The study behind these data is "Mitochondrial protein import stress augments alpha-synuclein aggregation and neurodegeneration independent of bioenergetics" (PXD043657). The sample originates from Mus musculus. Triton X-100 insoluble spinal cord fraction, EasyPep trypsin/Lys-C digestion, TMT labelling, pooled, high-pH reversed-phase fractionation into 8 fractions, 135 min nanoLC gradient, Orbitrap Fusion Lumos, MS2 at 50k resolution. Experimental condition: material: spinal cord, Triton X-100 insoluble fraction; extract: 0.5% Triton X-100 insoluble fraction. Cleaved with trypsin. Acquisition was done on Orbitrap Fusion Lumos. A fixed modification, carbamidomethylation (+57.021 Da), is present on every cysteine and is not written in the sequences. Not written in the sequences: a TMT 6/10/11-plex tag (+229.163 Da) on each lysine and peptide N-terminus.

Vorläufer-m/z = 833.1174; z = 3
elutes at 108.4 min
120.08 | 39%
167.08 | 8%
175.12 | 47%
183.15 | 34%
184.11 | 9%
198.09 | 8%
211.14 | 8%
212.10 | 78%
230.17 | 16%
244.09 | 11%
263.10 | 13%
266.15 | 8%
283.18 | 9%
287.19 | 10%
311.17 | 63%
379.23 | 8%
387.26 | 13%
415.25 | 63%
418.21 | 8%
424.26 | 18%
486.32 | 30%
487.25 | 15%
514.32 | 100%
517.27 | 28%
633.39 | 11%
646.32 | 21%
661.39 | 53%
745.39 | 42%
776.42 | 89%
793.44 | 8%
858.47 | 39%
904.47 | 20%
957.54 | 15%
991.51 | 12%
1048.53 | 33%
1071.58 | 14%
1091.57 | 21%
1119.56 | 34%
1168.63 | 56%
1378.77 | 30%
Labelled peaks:
175.12 → y1 +R
418.21 → y3 +QD
517.27 → y4 +V
646.32 → y5 +E
745.39 → y6 +V
858.47 → y7 +I
957.54 → y8 +V
1071.58 → y9 +N
1168.63 → y10 +P
1378.77 → y12 +PL
287.19 → b1 +G
415.25 → b2 +Q
514.32 → b3 +V
661.39 → b4 +F
776.42 → b5 +D
904.47 → b6 +Q
991.51 → b7 +S
1048.53 → b8 +G
1119.56 → b9 +A
387.26 → a2
486.32 → a3
633.39 → a4
1091.57 → a9
183.15 → internal-PL-CO
184.11 → internal-PN-CO
211.14 → internal-PL
212.10 → internal-PN
244.09 → internal-DQ
263.10 → internal-FD
311.17 → internal-PNV
379.23 → internal-APLP
424.26 → internal-LPNV
120.08 → imm. F
230.17 → cleaved tag
Best hit: GQVFDQSGAPLPNVIVEVQDR, 99%
Modified residues: only the fixed ones
Molecular formula: C107[13C]4H178N29[15N]O35
Precursor error: +5.1 ppm
Bond coverage: 18 of 20
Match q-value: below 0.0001
Organism: Mus musculus
Residues whose order the peaks leave open: P10-L11, Q19-D20